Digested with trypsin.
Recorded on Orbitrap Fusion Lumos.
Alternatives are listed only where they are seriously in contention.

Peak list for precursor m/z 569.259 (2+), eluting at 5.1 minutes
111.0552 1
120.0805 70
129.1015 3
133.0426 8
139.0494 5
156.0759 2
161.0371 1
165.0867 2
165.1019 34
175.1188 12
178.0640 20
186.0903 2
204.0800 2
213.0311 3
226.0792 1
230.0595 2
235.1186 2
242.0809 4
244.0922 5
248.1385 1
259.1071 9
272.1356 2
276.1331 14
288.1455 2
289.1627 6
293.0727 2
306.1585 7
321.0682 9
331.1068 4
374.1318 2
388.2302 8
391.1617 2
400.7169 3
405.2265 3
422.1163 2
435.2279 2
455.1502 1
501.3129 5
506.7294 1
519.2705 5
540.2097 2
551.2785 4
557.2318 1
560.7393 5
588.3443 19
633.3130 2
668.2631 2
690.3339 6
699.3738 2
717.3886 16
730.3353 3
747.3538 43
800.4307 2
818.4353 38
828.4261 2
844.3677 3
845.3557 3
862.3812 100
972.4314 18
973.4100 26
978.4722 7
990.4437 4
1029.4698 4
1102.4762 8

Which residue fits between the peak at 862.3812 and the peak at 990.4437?
Spacing 128.0625 -> glutamine (Q), residue mass 128.0586.

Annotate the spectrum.
120.0805 immonium F, 175.1188 y1, 244.0922 int QD, 248.1385 a2, 259.1071 b2-NH3, 276.1331 b2, 306.1585 y2, 374.1318 b3-NH3, 391.1617 b3, 405.2265 y3, 519.2705 y4, 560.7393 parent-NH3++, 633.3130 y5, 690.3339 y6, 730.3353 y7-NH3, 747.3538 y7, 844.3677 y8-H2O, 845.3557 y8-NH3, 862.3812 y8, 972.4314 y9-H2O, 973.4100 y9-NH3, 990.4437 y9

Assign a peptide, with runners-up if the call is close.
FQDGGNNVMR
Match probability: 99%

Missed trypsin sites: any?
No.

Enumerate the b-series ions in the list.
b2 and b3.